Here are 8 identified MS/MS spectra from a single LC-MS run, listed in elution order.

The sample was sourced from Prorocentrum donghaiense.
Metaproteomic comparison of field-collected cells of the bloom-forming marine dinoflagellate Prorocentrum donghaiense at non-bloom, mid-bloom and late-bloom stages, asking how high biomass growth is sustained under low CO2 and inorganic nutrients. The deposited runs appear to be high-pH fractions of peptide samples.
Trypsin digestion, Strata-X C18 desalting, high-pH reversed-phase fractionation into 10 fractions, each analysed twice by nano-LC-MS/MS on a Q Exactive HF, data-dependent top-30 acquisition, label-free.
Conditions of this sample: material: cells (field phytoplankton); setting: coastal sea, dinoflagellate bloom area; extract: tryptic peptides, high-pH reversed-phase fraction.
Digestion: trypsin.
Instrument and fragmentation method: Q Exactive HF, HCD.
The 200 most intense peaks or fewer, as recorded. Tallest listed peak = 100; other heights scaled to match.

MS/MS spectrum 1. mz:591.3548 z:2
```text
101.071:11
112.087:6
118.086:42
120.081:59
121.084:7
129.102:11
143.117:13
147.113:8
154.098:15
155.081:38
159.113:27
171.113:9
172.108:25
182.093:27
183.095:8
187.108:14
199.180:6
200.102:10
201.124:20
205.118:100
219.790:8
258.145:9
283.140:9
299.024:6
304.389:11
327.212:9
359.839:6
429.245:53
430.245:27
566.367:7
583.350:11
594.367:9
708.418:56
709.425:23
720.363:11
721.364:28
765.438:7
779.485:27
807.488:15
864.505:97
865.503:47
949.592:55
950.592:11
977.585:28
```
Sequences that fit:
#1 GIRPAVNVGLSV | near certain
Precursor error: +1.9 ppm; Intensity explained: 58%; Termini: one end was not made by the enzyme
Peak assignments: 112.087 [imm. R-17]; 118.086 [y1]; 143.117 [a2]; 171.113 [b2]; 187.108 [y2-18]; 201.124 [LS internal]; 205.118 [y2]; 258.145 [GLS internal]; 327.212 [b3]; 594.367 [b6]; 708.418 [b7]; 709.425 [b7 isotope]; 779.485 [a8]; 807.488 [b8]; 864.505 [b9]; 865.503 [b9 isotope]; 949.592 [a10]; 950.592 [a10 isotope]; 977.585 [b10]

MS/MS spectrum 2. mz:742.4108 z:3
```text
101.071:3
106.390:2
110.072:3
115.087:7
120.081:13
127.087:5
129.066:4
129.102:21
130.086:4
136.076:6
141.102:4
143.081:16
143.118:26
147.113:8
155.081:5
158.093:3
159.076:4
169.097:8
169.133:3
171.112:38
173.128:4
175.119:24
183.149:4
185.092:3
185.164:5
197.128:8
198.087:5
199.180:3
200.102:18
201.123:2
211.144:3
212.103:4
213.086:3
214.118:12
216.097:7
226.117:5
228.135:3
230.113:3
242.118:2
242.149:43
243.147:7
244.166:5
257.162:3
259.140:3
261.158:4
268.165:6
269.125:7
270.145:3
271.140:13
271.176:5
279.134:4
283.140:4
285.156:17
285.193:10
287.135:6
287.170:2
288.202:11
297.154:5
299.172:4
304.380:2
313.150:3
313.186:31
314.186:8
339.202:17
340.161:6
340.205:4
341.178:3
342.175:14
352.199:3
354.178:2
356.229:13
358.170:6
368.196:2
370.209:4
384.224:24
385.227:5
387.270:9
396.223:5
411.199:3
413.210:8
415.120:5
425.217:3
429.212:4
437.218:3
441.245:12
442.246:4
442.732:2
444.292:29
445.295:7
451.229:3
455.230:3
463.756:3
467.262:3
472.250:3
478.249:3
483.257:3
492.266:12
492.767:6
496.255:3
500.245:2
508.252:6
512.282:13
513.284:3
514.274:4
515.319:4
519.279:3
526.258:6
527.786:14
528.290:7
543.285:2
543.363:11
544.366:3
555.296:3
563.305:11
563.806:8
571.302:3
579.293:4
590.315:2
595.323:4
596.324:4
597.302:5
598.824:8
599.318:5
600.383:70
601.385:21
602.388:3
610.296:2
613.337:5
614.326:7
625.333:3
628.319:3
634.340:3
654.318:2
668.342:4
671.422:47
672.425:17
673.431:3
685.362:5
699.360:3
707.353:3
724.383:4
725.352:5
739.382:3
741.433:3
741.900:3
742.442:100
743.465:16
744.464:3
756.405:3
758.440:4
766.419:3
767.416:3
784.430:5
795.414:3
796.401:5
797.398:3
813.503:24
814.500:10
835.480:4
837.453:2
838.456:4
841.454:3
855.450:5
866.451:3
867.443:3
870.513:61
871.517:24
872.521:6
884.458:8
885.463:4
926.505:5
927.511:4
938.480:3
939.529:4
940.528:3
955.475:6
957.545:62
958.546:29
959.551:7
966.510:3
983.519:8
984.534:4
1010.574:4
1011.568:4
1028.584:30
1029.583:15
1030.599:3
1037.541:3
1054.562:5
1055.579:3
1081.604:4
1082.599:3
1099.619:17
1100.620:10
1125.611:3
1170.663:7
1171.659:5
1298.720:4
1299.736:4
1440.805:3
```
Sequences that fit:
#1 AAVAGAAEGGGGRHHLAAAAAAVLR | very likely
Precursor error: +7.6 ppm; Intensity explained: 27%
Peak assignments: 110.072 [imm. H]; 115.087 [a2]; 143.081 [b2]; 158.093 [y1-17]; 175.119 [y1]; 200.102 [AGA internal]; 214.118 [AAA internal]; 228.135 [VAG internal]; 242.149 [b3]; 271.140 [AGAA internal]; 271.176 [y2-17]; 285.156 [AAAA internal]; 285.193 [a4]; 288.202 [y2]; 299.172 [AVAG internal]; 313.186 [b4]; 314.186 [b4 isotope]; 352.199 [b5-18]; 370.209 [b5]; 387.270 [y3]; 441.245 [b6]; 442.246 [b6 isotope]; 512.282 [b7]; 513.284 [b7 isotope]; 600.383 [y6]; 601.385 [y6 isotope]; 602.388 [y6 2nd isotope]; 671.422 [y7]; 672.425 [y7 isotope]; 673.431 [y7 2nd isotope]; 784.430 [y17-17^2+]; 884.458 [b21^2+]; 983.519 [y22-18^2+]

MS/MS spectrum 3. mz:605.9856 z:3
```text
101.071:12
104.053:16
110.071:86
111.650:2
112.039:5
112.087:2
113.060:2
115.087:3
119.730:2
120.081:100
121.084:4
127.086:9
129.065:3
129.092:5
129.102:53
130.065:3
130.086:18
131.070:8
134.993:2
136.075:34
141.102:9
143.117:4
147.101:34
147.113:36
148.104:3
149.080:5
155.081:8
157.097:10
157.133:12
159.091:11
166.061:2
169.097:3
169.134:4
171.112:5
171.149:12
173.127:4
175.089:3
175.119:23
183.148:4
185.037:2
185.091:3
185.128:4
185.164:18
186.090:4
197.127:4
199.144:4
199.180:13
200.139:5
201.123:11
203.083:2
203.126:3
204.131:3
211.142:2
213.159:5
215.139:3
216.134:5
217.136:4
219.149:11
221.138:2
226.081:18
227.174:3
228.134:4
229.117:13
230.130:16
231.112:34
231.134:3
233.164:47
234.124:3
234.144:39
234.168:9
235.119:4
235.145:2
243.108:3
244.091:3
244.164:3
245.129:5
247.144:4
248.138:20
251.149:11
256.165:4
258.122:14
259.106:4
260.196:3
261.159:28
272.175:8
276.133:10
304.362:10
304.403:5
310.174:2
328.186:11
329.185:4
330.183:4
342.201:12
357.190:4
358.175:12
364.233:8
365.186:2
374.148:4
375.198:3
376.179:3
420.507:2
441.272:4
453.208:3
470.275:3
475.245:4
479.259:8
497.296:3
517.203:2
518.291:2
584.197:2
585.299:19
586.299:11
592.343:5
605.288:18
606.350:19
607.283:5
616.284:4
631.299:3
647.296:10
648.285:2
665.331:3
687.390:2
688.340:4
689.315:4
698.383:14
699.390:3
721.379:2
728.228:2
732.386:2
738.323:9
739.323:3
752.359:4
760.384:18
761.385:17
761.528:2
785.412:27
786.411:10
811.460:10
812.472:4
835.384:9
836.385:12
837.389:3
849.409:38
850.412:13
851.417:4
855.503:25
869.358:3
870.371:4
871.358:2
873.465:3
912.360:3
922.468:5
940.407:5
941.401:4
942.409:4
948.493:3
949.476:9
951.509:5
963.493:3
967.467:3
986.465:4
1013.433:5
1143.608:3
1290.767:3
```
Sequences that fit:
#1 QFVLDIIHPSM[Oxidation]ANVSK via the M+1 peak | very likely
Intensity explained: 43%
Peak assignments: 101.071 [a1]; 104.053 [imm. M]; 110.071 [imm. H]; 120.081 [imm. F]; 121.084 [imm. F isotope]; 129.102 [y1-18]; 130.086 [y1-17]; 147.113 [y1]; 216.134 [y2-18]; 234.144 [y2]; 235.145 [y2 isotope]; 248.138 [a2]; 258.122 [b2-18]; 259.106 [b2-17]; 276.133 [b2]; 328.186 [VLD internal]; 342.201 [LDI internal]; 357.190 [b3-18]; 358.175 [b3-17]; 364.233 [IIH internal]; 375.198 [b3]; 441.272 [VLDI internal]; 470.275 [b4-18]; 479.259 [DIIH internal]; 517.203 [PSM[Oxidation]AN internal]; 518.291 [y5]; 585.299 [b5-18]; 586.299 [b5-18 isotope]; 665.331 [y6]; 698.383 [b6-18]; 699.390 [b6-18 isotope]; 752.359 [y7]; 785.412 [y8-64]; 786.411 [y8-64 isotope]; 811.460 [b7-18]; 849.409 [y8]; 850.412 [y8 isotope]; 851.417 [y8 2nd isotope]; 922.468 [y9-64]; 986.465 [y9]

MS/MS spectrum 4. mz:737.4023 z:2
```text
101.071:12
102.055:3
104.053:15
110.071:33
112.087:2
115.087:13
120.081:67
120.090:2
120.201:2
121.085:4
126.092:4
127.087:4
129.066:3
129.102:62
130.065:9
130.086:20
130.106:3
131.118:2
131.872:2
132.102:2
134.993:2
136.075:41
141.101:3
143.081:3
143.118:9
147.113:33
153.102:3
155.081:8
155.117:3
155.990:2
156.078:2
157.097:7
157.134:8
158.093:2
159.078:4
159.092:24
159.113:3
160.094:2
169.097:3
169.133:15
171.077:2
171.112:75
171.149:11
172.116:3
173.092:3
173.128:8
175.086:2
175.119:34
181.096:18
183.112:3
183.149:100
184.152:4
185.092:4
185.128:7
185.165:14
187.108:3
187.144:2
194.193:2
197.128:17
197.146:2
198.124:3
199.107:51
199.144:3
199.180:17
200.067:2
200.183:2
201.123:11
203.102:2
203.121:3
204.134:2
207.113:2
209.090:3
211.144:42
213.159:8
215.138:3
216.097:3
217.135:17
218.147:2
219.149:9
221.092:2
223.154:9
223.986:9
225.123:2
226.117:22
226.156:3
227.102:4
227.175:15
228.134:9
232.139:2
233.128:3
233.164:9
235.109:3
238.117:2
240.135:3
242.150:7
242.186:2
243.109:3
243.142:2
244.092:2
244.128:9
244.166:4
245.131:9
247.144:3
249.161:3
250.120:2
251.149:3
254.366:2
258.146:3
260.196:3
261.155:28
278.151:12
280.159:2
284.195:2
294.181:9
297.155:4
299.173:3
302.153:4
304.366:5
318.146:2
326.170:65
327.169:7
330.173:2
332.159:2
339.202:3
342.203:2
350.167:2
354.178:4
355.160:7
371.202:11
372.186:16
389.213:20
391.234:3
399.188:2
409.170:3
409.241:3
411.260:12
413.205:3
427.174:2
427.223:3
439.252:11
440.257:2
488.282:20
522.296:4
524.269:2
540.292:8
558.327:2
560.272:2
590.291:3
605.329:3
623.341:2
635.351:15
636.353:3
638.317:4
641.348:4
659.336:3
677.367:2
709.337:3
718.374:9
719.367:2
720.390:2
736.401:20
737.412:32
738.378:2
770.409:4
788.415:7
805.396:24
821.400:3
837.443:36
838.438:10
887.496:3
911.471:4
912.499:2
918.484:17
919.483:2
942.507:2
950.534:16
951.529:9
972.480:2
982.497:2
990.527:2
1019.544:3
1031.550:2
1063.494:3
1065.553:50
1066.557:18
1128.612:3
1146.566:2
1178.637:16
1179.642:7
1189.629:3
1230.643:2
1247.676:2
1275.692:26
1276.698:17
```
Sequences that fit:
#1 PTPLDLTTFVQNK | near certain
Precursor error: +1.7 ppm; Intensity explained: 43%
Peak assignments: 101.071 [imm. Q]; 120.081 [imm. F]; 121.085 [imm. F isotope]; 129.102 [y1-18]; 130.086 [y1-17]; 130.106 [y1-18 isotope]; 147.113 [y1]; 171.112 [a2]; 172.116 [a2 isotope]; 181.096 [b2-18]; 199.107 [b2]; 243.142 [y2-18]; 244.128 [y2-17]; 261.155 [y2]; 278.151 [b3-18]; 326.170 [PLD internal]; 342.203 [LDL internal]; 371.202 [y3-18]; 372.186 [y3-17]; 389.213 [y3]; 391.234 [b4-18]; 409.241 [b4]; 439.252 [PLDL internal]; 440.257 [PLDL internal isotope]; 488.282 [y4]; 524.269 [b5]; 635.351 [y5]; 636.353 [y5 isotope]; 641.348 [PLDLTT internal]; 719.367 [y6-17]; 720.390 [b7-18]; 837.443 [y7]; 950.534 [y8]; 951.529 [y8 isotope]; 1065.553 [y9]; 1066.557 [y9 isotope]; 1178.637 [y10]; 1179.642 [y10 isotope]; 1275.692 [y11]; 1276.698 [y11 isotope]

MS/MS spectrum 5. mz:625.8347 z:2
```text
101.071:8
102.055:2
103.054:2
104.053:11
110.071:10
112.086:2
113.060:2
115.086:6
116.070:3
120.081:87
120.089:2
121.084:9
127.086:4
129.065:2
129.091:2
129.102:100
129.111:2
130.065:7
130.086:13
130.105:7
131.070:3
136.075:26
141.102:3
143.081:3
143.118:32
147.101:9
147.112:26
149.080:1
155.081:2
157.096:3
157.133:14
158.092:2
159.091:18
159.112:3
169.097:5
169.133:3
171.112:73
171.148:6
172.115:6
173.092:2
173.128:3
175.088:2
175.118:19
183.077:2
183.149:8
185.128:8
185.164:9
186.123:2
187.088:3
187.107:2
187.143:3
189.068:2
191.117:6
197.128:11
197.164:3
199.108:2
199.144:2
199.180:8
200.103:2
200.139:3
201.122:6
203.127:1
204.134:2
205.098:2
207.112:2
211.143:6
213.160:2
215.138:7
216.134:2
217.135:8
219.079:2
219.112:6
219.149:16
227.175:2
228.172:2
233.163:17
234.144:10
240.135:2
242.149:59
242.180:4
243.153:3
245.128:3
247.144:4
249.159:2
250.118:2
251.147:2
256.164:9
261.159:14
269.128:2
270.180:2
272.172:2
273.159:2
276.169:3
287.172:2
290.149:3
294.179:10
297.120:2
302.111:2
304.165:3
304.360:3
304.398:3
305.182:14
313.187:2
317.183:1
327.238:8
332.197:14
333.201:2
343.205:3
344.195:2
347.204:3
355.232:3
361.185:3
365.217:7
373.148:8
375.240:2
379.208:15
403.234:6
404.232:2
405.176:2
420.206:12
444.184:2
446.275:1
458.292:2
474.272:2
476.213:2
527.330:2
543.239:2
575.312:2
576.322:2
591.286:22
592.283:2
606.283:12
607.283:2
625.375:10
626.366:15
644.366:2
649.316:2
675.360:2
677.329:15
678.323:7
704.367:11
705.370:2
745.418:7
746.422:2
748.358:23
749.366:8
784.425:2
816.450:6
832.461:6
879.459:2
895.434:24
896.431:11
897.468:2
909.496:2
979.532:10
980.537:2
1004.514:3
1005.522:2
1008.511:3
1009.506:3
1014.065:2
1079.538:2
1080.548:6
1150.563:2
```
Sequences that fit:
#1 VAALFAAWDASK via the M+1 peak | near certain
Intensity explained: 58%
Peak assignments: 115.086 [AA-28 internal]; 120.081 [imm. F]; 121.084 [imm. F isotope]; 129.102 [y1-18]; 130.086 [y1-17]; 143.081 [AA internal]; 143.118 [a2]; 147.112 [y1]; 157.133 [AL-28 internal]; 159.091 [imm. W]; 171.112 [b2]; 172.115 [b2 isotope]; 185.128 [AL internal]; 191.117 [FA-28 internal]; 216.134 [y2-18]; 219.112 [FA internal]; 233.163 [LF-28 internal]; 234.144 [y2]; 242.149 [b3]; 243.153 [b3 isotope]; 256.164 [AAL internal]; 261.159 [LF internal]; 287.172 [y3-18]; 290.149 [FAA internal]; 302.111 [WD internal]; 305.182 [y3]; 327.238 [a4]; 332.197 [ALF internal]; 333.201 [ALF internal isotope]; 355.232 [b4]; 373.148 [AWD internal]; 403.234 [AALF internal]; 420.206 [y4]; 444.184 [AAWD internal]; 606.283 [y5]; 607.283 [y5 isotope]; 644.366 [b7]; 677.329 [y6]; 748.358 [y7]; 749.366 [y7 isotope]; 895.434 [y8]; 896.431 [y8 isotope]; 1008.511 [y9]; 1079.538 [y10]; 1080.548 [y10 isotope]

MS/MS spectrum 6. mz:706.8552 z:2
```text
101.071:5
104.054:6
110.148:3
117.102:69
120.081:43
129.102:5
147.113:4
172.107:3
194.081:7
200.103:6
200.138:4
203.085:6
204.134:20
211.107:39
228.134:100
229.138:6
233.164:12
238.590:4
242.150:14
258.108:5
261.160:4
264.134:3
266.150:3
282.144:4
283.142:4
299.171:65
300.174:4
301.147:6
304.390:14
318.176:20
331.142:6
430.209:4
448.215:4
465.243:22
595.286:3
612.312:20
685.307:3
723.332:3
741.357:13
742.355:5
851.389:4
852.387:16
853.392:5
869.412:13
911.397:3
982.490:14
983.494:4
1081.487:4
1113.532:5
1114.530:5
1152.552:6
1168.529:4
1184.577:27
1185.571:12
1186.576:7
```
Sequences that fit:
#1 VQAMIQEFFNGK via the M+1 peak | near certain
Intensity explained: 80%
Peak assignments: 101.071 [imm. Q]; 104.054 [imm. M]; 120.081 [imm. F]; 129.102 [y1-18]; 147.113 [y1]; 172.107 [QA-28 internal]; 200.103 [QA internal]; 200.138 [a2]; 203.085 [AM internal]; 204.134 [y2]; 211.107 [b2-17]; 228.134 [b2]; 229.138 [b2 isotope]; 242.150 [IQ internal]; 258.108 [QE internal]; 282.144 [b3-17]; 299.171 [b3]; 300.174 [b3 isotope]; 301.147 [y3-17]; 318.176 [y3]; 331.142 [QAM internal]; 430.209 [b4]; 448.215 [y4-17]; 465.243 [y4]; 595.286 [y5-17]; 612.312 [y5]; 723.332 [y6-18]; 741.357 [y6]; 742.355 [y6 isotope]; 851.389 [y7-18]; 852.387 [y7-17]; 853.392 [y7-17 isotope]; 869.412 [y7]; 982.490 [y8]; 983.494 [y8 isotope]; 1113.532 [y9]; 1114.530 [y9 isotope]; 1184.577 [y10]; 1185.571 [y10 isotope]; 1186.576 [y10 2nd isotope]

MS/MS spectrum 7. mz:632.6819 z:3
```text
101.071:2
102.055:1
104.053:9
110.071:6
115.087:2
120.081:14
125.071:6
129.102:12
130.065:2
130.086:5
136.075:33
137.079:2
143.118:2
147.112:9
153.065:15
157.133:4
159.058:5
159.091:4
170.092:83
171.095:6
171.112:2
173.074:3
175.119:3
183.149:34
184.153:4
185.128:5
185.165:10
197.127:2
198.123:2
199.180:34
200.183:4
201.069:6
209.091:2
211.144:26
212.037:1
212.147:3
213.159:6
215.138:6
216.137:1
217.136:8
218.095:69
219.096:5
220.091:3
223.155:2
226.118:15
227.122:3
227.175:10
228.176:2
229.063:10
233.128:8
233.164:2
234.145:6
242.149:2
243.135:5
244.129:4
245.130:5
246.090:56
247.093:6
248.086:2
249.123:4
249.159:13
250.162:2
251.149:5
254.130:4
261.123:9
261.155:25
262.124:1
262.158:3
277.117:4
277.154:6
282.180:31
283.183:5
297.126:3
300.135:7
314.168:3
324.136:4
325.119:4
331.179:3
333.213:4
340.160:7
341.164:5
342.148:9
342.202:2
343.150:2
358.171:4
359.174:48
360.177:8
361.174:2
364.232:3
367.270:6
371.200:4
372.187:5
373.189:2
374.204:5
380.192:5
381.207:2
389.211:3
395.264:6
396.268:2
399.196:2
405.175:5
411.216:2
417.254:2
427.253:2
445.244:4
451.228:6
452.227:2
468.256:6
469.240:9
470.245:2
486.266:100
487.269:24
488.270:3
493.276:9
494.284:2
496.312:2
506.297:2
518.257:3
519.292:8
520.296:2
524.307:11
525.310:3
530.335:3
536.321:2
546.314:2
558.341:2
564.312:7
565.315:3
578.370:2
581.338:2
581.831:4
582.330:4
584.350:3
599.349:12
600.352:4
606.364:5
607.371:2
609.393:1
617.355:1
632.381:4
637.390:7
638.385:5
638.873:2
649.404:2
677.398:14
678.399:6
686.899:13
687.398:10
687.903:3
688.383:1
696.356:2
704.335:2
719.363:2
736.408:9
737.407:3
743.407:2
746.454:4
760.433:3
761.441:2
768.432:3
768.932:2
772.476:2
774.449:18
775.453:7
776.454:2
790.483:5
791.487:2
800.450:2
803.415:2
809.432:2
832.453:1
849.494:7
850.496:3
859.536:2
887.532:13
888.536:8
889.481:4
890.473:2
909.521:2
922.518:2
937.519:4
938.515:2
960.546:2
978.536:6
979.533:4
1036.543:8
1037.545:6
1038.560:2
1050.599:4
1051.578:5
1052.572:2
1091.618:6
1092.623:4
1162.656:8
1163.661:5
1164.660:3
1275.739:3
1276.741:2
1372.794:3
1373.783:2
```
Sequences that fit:
#1 NMLYPLALELHIPQNK via the M+2 peak | near certain
Intensity explained: 63%
Peak assignments: 101.071 [imm. Q]; 102.055 [imm. E]; 104.053 [imm. M]; 110.071 [imm. H]; 129.102 [y1-18]; 130.086 [y1-17]; 136.075 [imm. Y]; 137.079 [imm. Y isotope]; 147.112 [y1]; 157.133 [LA-28 internal]; 183.149 [PL-28 internal]; 184.153 [PL-28 internal isotope]; 185.128 [LA internal]; 198.123 [PQ-28 internal]; 211.144 [PL internal]; 212.147 [PL internal isotope]; 215.138 [LE-28 internal]; 217.136 [ML-28 internal]; 218.095 [a2]; 219.096 [a2 isotope]; 223.155 [LH-28 internal]; 226.118 [PQ internal]; 227.122 [PQ internal isotope]; 229.063 [b2-17]; 233.128 [YP-28 internal]; 243.135 [LE internal]; 244.129 [y2-17]; 245.130 [ML internal]; 246.090 [b2]; 247.093 [b2 isotope]; 249.159 [LY-28 internal]; 250.162 [LY-28 internal isotope]; 251.149 [LH internal]; 261.123 [YP internal]; 261.155 [y2]; 262.124 [YP internal isotope]; 262.158 [y2 isotope]; 277.154 [LY internal]; 282.180 [PLA internal]; 283.183 [PLA internal isotope]; 314.168 [ALE internal]; 331.179 [a3]; 340.160 [PQN internal]; 342.148 [b3-17]; 343.150 [b3-17 isotope]; 359.174 [b3]; 360.177 [b3 isotope]; 364.232 [LHI internal]; 371.200 [y3-18]; 372.187 [y3-17]; 373.189 [y3-17 isotope]; 374.204 [LYP internal]; 380.192 [ELH internal]; 389.211 [y3]; 395.264 [PLAL internal]; 396.268 [PLAL internal isotope]; 427.253 [LALE internal]; 445.244 [YPLA internal]; 468.256 [y4-18]; 469.240 [y4-17]; 470.245 [y4-17 isotope]; 486.266 [y4]; 487.269 [y4 isotope]; 488.270 [y4 2nd isotope]; 493.276 [LELH internal]; 524.307 [PLALE internal]; 525.310 [PLALE internal isotope]; 546.314 [y9^2+]; 581.831 [y10^2+]; 582.330 [y10^2+ isotope]; 599.349 [y5]; 600.352 [y5 isotope]; 637.390 [PLALEL internal]; 686.899 [y12^2+]; 687.398 [y12^2+ isotope]; 687.903 [y12^2+ 2nd isotope]; 736.408 [y6]; 737.407 [y6 isotope]; 768.432 [y13^2+]; 768.932 [y13^2+ isotope]; 803.415 [b7]; 849.494 [y7]; 850.496 [y7 isotope]; 978.536 [y8]; 979.533 [y8 isotope]; 1091.618 [y9]; 1092.623 [y9 isotope]; 1162.656 [y10]; 1163.661 [y10 isotope]; 1164.660 [y10 2nd isotope]; 1275.739 [y11]; 1276.741 [y11 isotope]; 1372.794 [y12]

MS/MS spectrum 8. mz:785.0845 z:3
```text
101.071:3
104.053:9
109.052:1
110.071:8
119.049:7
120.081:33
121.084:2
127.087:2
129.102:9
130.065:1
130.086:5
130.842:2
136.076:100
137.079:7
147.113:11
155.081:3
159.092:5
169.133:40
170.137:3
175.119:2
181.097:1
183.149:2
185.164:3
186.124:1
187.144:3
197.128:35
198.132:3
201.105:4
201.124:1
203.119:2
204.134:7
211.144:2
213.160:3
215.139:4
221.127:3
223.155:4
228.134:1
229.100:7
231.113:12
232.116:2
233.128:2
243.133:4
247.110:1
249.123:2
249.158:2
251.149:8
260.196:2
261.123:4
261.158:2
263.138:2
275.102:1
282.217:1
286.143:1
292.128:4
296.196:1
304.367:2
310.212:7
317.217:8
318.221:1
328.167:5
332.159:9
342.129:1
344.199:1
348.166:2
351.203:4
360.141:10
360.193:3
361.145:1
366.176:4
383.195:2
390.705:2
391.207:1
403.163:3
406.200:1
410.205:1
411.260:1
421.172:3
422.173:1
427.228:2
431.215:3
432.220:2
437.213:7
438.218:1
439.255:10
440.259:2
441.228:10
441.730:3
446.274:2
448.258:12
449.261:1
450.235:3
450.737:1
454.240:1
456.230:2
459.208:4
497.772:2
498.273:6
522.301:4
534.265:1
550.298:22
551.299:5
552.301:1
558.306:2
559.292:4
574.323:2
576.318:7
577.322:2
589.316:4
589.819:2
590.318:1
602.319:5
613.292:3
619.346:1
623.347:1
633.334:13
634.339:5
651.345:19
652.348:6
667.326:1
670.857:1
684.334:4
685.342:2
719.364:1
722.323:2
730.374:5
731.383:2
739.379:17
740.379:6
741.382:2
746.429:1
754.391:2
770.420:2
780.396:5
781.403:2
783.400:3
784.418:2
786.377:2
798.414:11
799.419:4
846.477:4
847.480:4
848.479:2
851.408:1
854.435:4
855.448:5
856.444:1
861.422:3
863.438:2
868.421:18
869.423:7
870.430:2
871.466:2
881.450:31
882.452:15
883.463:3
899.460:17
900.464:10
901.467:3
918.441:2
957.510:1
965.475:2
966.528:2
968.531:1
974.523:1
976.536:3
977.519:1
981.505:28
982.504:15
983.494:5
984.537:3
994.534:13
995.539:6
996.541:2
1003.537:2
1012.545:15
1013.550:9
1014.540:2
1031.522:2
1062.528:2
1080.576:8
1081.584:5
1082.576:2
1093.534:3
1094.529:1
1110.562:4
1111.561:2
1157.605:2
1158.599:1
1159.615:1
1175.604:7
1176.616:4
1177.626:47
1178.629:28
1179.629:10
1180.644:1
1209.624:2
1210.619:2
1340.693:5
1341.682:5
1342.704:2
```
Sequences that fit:
#1 HLDALTFTLYPVIEYQMGLK via the M+1 peak | near certain
Intensity explained: 80%
Peak assignments: 101.071 [imm. Q]; 104.053 [imm. M]; 110.071 [imm. H]; 120.081 [imm. F]; 121.084 [imm. F isotope]; 129.102 [y1-18]; 130.086 [y1-17]; 136.076 [imm. Y]; 137.079 [imm. Y isotope]; 147.113 [y1]; 169.133 [PV-28 internal]; 170.137 [PV-28 internal isotope]; 185.164 [VI-28 internal]; 187.144 [LT-28 internal]; 197.128 [PV internal]; 198.132 [PV internal isotope]; 213.160 [VI internal]; 215.139 [LT internal]; 221.127 [TF-28 internal]; 223.155 [a2]; 231.113 [TF-18 internal]; 232.116 [TF-18 internal isotope]; 233.128 [YP-28 internal]; 243.133 [IE internal]; 249.123 [TF internal]; 251.149 [b2]; 260.196 [y2]; 261.123 [YP internal]; 292.128 [YQ internal]; 310.212 [PVI internal]; 317.217 [y3]; 318.221 [y3 isotope]; 348.166 [b3-18]; 360.193 [YPV internal]; 366.176 [b3]; 390.705 [b7-18^2+]; 391.207 [b7-18^2+ isotope]; 403.163 [EYQ-18 internal]; 421.172 [EYQ internal]; 422.173 [EYQ internal isotope]; 437.213 [b4]; 438.218 [b4 isotope]; 439.255 [PVIE internal]; 440.259 [PVIE internal isotope]; 441.228 [b8-18^2+]; 441.730 [b8-18^2+ isotope]; 448.258 [y4]; 449.261 [y4 isotope]; 450.235 [b8^2+]; 450.737 [b8^2+ isotope]; 497.772 [b9-18^2+]; 498.273 [b9-18^2+ isotope]; 522.301 [a5]; 550.298 [b5]; 551.299 [b5 isotope]; 552.301 [b5 2nd isotope]; 559.292 [y5-17]; 576.318 [y5]; 577.322 [y5 isotope]; 589.316 [y10^2+]; 589.819 [y10^2+ isotope]; 590.318 [y10^2+ 2nd isotope]; 602.319 [PVIEY internal]; 623.347 [a6]; 633.334 [b6-18]; 634.339 [b6-18 isotope]; 651.345 [b6]; 652.348 [b6 isotope]; 730.374 [PVIEYQ internal]; 731.383 [PVIEYQ internal isotope]; 739.379 [y6]; 740.379 [y6 isotope]; 741.382 [y6 2nd isotope]; 770.420 [a7]; 780.396 [b7-18]; 781.403 [b7-18 isotope]; 798.414 [b7]; 799.419 [b7 isotope]; 868.421 [y7]; 869.423 [y7 isotope]; 870.430 [y7 2nd isotope]; 871.466 [a8]; 881.450 [b8-18]; 882.452 [b8-18 isotope]; 883.463 [b8-18 2nd isotope]; 899.460 [b8]; 900.464 [b8 isotope]; 901.467 [b8 2nd isotope]; 981.505 [y8]; 982.504 [y8 isotope]; 994.534 [b9-18]; 995.539 [b9-18 isotope]; 996.541 [b9-18 2nd isotope]; 1012.545 [b9]; 1013.550 [b9 isotope]; 1080.576 [y9]; 1081.584 [y9 isotope]; 1157.605 [b10-18]; 1158.599 [b10-18 isotope]; 1175.604 [b10]; 1176.616 [precursor^2+]; 1177.626 [y10]; 1178.629 [y10 isotope]; 1179.629 [y10 2nd isotope]; 1340.693 [y11]